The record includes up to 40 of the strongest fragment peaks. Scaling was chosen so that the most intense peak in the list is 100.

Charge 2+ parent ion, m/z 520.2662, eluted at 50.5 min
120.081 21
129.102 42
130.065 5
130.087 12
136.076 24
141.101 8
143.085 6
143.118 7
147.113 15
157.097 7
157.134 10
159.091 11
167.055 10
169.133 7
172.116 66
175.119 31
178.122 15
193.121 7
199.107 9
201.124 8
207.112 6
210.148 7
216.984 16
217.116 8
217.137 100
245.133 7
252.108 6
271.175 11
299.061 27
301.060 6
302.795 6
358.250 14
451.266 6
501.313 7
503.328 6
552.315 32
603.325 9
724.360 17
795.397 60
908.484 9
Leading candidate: MIAGDTYLR
Confidence in the match: 99%
Close rivals: none
Modified residues: none; Calculated monoisotopic mass: 1038.5168 Da; Intensity explained: 43%; Backbone bonds with an ion: 6 of 8; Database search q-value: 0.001; Measured neutral mass: 1038.518 Da; Residues the ladder does not order: G4-D5, Y7-L8
Marked peaks:
120.081 21 none
129.102 42 none
130.065 5 none
130.087 12 none
136.076 24 immonium Y
141.101 8 none
143.085 6 none
143.118 7 none
147.113 15 none
157.097 7 none
157.134 10 none
159.091 11 none
167.055 10 none
169.133 7 none
172.116 66 none
175.119 31 y1
178.122 15 none
193.121 7 none
199.107 9 none
201.124 8 none
207.112 6 none
210.148 7 none
216.984 16 none
217.116 8 none
217.137 100 a2
245.133 7 b2
252.108 6 none
271.175 11 y2-NH3
299.061 27 none
301.060 6 none
302.795 6 none
358.250 14 none
451.266 6 y3
501.313 7 none
503.328 6 none
552.315 32 y4
603.325 9 none
724.360 17 y6
795.397 60 y7
908.484 9 y8

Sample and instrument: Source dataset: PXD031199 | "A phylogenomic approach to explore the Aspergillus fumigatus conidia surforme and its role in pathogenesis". Sample details: material: conidial surface peptides (trypsin shaving); medium: potato dextrose agar. Proteins were cut into peptides with trypsin. The data come from Q Exactive HF.